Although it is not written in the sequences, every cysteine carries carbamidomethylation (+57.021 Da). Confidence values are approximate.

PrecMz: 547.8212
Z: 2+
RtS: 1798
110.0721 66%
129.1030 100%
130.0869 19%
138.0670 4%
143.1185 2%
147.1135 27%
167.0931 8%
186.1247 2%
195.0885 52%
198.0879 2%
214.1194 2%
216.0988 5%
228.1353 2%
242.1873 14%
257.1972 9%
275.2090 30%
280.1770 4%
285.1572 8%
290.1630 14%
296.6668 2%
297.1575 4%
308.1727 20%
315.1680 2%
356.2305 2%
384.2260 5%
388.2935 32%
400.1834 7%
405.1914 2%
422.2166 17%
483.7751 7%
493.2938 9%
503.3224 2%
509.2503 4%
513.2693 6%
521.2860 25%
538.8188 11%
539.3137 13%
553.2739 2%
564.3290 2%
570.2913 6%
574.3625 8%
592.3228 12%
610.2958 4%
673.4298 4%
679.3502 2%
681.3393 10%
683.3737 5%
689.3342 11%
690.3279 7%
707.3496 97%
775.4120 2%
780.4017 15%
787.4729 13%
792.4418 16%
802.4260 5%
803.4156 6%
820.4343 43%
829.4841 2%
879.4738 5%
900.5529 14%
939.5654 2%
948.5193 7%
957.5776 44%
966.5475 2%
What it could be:
  HGINVADIKK (99%)
Formula: C48H83N15O14; Monoisotopic mass: 1093.6244 Da; Error: +3.2 ppm; Share of listed intensity explained: 89%; Cleavages seen: 9 of 9; Protein match: Meiotic recombination protein DMC1/LIM15 homolog (DMC1, Q14565); Protein positions: 30-39; Organism: Homo sapiens; Observed mass: 1093.628 Da; Stretches of unproven order: none
Peaks accounted for:
110.0721 → imm H
129.1030 → y1-H2O+
130.0869 → y1-NH3+
147.1135 → y1+
167.0931 → a2+
186.1247 → internal NV-CO
195.0885 → b2+
214.1194 → internal NV
228.1353 → internal IN
242.1873 → internal IK
257.1972 → y2-H2O+
275.2090 → y2+
280.1770 → a3+
285.1572 → internal GIN
290.1630 → b3-H2O+
296.6668 → b6++
308.1727 → b3+
384.2260 → internal GINV
388.2935 → y3+
400.1834 → internal NVAD
405.1914 → b4-NH3+
422.2166 → b4+
493.2938 → a5+
503.3224 → y4+
521.2860 → b5+
538.8188 → p-H2O++
539.3137 → p-NH3++
564.3290 → a6+
574.3625 → y5+
592.3228 → b6+
673.4298 → y6+
689.3342 → b7-H2O+
690.3279 → b7-NH3+
707.3496 → b7+
787.4729 → y7+
792.4418 → a8+
802.4260 → b8-H2O+
803.4156 → b8-NH3+
820.4343 → b8+
900.5529 → y8+
939.5654 → y9-H2O+
957.5776 → y9+

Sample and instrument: Species of origin: Homo sapiens. Peptides were generated by digestion with trypsin. How were the ions fragmented? By HCD.